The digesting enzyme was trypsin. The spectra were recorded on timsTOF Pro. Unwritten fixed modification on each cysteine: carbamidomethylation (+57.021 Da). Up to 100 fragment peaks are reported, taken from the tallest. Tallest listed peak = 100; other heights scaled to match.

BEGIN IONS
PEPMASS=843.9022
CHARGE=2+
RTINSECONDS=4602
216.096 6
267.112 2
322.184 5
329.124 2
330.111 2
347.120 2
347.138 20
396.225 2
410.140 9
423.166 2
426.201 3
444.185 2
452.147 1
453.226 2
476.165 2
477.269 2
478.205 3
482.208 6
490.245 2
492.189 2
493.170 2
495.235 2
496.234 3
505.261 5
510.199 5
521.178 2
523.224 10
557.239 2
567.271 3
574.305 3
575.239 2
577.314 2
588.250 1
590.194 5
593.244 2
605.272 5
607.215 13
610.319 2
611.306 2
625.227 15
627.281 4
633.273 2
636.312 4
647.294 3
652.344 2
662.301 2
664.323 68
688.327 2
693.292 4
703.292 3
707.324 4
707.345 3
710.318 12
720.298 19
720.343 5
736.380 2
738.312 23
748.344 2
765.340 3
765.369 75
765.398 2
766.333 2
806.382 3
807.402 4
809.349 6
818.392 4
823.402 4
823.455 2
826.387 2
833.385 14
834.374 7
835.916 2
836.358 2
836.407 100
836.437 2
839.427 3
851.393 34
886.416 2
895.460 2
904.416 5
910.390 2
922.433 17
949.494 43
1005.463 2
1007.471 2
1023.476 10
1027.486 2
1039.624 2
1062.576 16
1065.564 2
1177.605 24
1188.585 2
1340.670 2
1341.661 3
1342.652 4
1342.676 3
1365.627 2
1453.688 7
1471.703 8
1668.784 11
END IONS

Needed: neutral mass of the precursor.
1685.790 Da, i.e. (m/z − 1.00728) × 2.

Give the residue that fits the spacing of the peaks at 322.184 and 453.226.
The gap comes to 131.042. The residue that fits is methionine (M), residue mass 131.040.

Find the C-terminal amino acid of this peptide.
Arginine [R].

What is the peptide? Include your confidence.
SQMYDLLATPNMFR
Posterior probability: 99%

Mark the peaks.
y2	322.184
y3	453.226
y4	567.271
y5	664.323
y6	765.369
y7	836.407
y8	949.494
y9	1062.576
y10	1177.605
y11	1340.670
y12	1471.703
b2	216.096
b3	347.138
b4	510.199
b5	625.227
b6	738.312
b7	851.393
b8	922.433
b9	1023.476
b12	1365.627
y5-17	647.294
y6-17	748.344
y7-18	818.392
y12-18	1453.688
b3-18	329.124
b3-17	330.111
b4-18	492.189
b4-17	493.170
b5-18	607.215
b6-18	720.298
b7-18	833.385
b7-17	834.374
b8-18	904.416
b9-18	1005.463
a4	482.208
a6	710.318
a7	823.402
int(MYD)	410.140
int(QMY)	423.166
int(YDLL)	505.261
int(MYDL)	523.224

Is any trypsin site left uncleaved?
Missed sites: 0.

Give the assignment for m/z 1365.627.
The identity of the m/z 1365.627 peak is b12: the first 12 residues (SQMYDLLATPNM), charge 1+.

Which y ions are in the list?
y2, y3, y4, y5, y6, y7, y8, y9, y10, y11 and y12.

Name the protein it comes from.
Peptidase M1 membrane alanine aminopeptidase domain-containing protein (SAMN05444388_101130, A0A1M5FVS1), residues 35 to 48; the same sequence is also encoded elsewhere (other genes: 1).